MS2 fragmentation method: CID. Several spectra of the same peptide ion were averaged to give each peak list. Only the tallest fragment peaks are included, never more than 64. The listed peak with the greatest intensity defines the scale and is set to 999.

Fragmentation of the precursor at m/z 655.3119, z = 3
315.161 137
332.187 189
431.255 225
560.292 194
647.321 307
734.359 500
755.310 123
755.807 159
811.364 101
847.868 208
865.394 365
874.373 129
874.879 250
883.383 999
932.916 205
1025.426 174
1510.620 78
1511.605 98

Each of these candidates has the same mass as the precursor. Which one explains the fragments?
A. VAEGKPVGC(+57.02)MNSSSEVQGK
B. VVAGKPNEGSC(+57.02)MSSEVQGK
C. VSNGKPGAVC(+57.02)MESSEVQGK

Chosen: B (VVAGKPNEGSC(+57.02)MSSEVQGK). The counts of b and y ions that match are 6 for A, 11 for B and 6 for C.

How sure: high
Fragment annotation: 315.16 [y3-NH3], 332.19 [y3], 431.26 [y4], 560.29 [y5], 647.32 [y6], 734.36 [y7], 755.31 [y14^2+], 755.81 [y14^2+ isotope], 847.87 [y16^2+], 865.39 [y8], 874.37 [y17-H2O^2+], 874.88 [y17-NH3^2+], 883.38 [y17^2+], 932.92 [y18^2+], 1025.43 [y9]